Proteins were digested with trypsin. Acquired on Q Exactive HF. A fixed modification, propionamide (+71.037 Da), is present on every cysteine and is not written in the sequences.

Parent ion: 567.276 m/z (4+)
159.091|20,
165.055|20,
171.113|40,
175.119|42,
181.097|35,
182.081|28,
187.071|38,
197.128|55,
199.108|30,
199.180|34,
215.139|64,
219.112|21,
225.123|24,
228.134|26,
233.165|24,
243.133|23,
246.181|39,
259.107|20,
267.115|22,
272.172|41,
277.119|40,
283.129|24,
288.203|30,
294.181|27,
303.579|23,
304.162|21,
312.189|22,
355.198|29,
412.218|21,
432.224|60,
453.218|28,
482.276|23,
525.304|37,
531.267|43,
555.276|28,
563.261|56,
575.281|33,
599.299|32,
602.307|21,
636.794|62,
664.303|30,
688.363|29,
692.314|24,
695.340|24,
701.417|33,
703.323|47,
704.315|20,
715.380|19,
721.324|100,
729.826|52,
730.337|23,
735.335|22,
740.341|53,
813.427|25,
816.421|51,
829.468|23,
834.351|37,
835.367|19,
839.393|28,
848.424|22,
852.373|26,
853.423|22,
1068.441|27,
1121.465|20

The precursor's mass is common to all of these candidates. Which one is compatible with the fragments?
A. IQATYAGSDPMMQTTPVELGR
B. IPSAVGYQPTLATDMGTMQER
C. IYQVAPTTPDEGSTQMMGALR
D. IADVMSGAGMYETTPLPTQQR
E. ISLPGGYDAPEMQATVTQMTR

Choice B (IPSAVGYQPTLATDMGTMQER). Looking at matched b and y ions, we get 1 for A, 11 for B, 2 for C, 1 for D and 3 for E.

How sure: 99%
Fragment ions:
y1: 175.119
internal-AVG: 228.134
internal-PTL-H2O: 294.181
y2: 304.162
internal-PTL: 312.189
internal-PSAV: 355.198
internal-PSAVG: 412.218
y3: 432.224
b6: 525.304
y4: 563.261
internal-PSAVGY: 575.281
internal-PTLATD: 599.299
y5: 664.303
b7: 688.363
y6-H2O: 703.323
y6-NH3: 704.315
y6: 721.324
b8: 816.421
y7-H2O: 834.351
y7: 852.373
y9: 1068.441
y10-H2O: 1121.465